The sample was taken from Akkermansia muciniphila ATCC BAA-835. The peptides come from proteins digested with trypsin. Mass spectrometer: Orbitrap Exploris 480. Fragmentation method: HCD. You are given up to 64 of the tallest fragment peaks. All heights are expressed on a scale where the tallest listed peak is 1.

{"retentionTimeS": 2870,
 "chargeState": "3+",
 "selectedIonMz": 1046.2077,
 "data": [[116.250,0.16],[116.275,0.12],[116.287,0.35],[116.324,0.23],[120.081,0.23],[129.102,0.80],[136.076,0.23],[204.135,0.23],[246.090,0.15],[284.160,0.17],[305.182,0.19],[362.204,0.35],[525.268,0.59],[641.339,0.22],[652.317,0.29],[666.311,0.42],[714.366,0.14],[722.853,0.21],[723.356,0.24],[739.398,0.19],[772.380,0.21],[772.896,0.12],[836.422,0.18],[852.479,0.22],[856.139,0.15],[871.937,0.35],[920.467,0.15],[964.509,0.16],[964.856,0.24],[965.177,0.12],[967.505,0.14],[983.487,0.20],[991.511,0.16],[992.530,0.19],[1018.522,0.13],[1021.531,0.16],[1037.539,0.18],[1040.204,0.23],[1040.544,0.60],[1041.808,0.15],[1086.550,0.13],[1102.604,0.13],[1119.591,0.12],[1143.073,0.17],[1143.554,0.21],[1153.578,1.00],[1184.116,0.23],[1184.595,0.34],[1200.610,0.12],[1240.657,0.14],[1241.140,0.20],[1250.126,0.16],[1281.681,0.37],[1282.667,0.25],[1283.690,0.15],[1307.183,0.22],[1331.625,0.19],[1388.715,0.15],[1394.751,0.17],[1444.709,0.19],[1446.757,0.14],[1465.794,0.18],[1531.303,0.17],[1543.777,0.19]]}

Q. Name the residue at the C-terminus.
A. K, lysine.

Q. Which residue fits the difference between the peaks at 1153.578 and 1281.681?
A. Spacing 128.103 -> lysine (K), residue mass 128.095.

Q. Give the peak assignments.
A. immonium F at 120.081 | y1-H2O+ at 129.102 | immonium Y at 136.076 | y2+ at 204.135 | b2+ at 246.090 | y3+ at 305.182 | y4+ at 362.204 | y5+ at 525.268 | y12++ at 641.339 | b12++ at 666.311 | b13++ at 722.853 | b13++ isotope at 723.356 | y7+ at 739.398 | b14++ at 772.380 | b15++ at 836.422 | y8+ at 852.479 | b16++ at 871.937 | y27+++ at 964.509 | y9+ at 967.505 | b9+ at 983.487 | b18++ at 992.530 | prec-H2O+++ at 1040.204 | prec-NH3+++ at 1040.544 | b21++ at 1143.073 | y11+ at 1153.578 | b23-H2O++ at 1241.140 | b23++ at 1250.126 | y12+ at 1281.681 | b12+ at 1331.625 | y26-H2O++ at 1388.715 | y13+ at 1394.751 | b13+ at 1444.709 | y14+ at 1465.794 | b14+ at 1543.777

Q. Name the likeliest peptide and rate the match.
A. MNPNDGRVVSNFIVQALKGEDITIYGTGK - 0.99